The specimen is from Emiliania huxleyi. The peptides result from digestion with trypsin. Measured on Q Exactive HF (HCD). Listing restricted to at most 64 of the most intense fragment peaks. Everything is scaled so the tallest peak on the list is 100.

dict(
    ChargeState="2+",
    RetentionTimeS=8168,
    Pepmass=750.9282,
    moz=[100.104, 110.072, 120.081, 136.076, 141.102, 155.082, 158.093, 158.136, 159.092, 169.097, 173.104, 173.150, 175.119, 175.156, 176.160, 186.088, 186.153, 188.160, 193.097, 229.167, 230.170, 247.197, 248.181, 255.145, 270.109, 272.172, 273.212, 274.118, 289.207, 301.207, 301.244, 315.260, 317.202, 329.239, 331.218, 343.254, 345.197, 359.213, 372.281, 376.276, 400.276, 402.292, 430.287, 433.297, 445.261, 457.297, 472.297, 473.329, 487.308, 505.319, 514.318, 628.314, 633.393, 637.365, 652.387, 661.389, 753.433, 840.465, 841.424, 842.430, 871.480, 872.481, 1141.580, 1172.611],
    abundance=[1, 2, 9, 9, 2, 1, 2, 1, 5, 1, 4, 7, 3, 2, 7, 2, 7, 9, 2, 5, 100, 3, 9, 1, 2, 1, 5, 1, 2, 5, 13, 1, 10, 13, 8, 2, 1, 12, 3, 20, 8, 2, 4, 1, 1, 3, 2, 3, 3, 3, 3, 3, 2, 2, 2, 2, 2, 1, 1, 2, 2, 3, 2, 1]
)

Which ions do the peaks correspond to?
cleaved tag at 230.170 | y1 at 376.276 | b1 at 329.239 | a1 at 301.244 | Imm-F at 120.081 | b2 at 400.276 | b4 at 514.318 | b3 at 457.297 | y2-H2O at 487.308 | a2 at 372.281 | y2 at 505.319 | a5 at 633.393 | y3 at 652.387 | b5 at 661.389 | internal AGG at 186.088 | y4 at 753.433 | y5 at 840.465 | y9 at 1172.611

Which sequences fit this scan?
(+229.16)-VAGGFSTFEK(+229.16) (0.99)